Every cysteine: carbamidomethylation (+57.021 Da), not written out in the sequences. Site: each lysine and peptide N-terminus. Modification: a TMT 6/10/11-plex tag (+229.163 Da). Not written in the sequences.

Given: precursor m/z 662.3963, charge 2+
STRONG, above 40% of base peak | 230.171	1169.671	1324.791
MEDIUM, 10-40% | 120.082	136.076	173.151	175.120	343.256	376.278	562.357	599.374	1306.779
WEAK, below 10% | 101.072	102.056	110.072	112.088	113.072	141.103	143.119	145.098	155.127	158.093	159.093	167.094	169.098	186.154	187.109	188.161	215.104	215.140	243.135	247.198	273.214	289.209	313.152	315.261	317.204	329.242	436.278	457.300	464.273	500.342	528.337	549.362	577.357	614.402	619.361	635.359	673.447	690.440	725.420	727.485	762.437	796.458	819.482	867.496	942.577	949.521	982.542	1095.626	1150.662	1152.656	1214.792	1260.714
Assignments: 376.28 y1 +K, 562.36 y2 +W, 725.42 y3 +Y, 796.46 y4 +A, 867.50 y5 +A, 343.26 b1 +L, 457.30 b2 +N, 528.34 b3 +A, 599.37 b4 +A, 762.44 b5 +Y, 315.26 a1, 500.34 a3, 136.08 immonium Y, 159.09 immonium W, 230.17 cleaved tag
Ranking: {"LNAAYWK": "confident, 99%"}
Mods: only the fixed ones
Precursor error: +2.1 ppm
Share of listed intensity explained: 36%
Cleavages seen: 6 of 6
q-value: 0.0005
Source protein: Cytochrome c1 (qcrC, Q0K6A7)
Species: Cupriavidus necator
Measured neutral mass: 1322.778 Da
Order not fixed by the main ion series: none

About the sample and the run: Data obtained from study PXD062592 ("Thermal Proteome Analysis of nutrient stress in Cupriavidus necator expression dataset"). The sample derives from Cupriavidus necator H16. The sample: strain: H16; material: cells. Digested with trypsin. The experiment used Q Exactive as its mass spectrometer. Fragments with a clear isotope pattern were recalculated as singly charged ions.